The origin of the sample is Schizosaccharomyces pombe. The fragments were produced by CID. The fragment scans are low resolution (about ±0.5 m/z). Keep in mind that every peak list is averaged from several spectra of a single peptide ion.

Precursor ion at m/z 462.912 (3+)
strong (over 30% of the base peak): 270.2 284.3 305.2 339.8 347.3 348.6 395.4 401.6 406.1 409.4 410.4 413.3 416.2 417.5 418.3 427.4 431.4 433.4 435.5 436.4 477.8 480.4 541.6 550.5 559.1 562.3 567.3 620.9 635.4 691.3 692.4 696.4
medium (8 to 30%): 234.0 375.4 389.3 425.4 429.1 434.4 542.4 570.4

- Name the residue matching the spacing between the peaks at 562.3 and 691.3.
  Measured gap 129.0 versus residue mass 129.0: a match to glutamate (E).

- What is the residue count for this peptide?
  It has 12 residues.

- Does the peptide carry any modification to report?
  The answer is no.

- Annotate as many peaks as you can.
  [(305.2, "y3"), (433.4, "y4"), (562.3, "y5"), (691.3, "y6"), (425.4, "y11³⁺"), (270.2, "b2"), (480.4, "b4"), (567.3, "b5"), (284.3, "b5²⁺"), (696.4, "b6"), (413.3, "b7²⁺"), (477.8, "b8²⁺"), (570.4, "b10²⁺"), (620.9, "b11²⁺"), (692.4, "y6+i")]

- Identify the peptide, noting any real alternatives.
  IRPLSEEEQGTK (prob. 99%)

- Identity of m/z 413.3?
  mz=413.3; ion=b7²⁺; description=the first 7 residues (IRPLSEE), charge 2+

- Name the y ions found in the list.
  y3, y4, y5, y6 and y11.

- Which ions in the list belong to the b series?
  b2, b4, b5, b6, b7, b8, b10 and b11.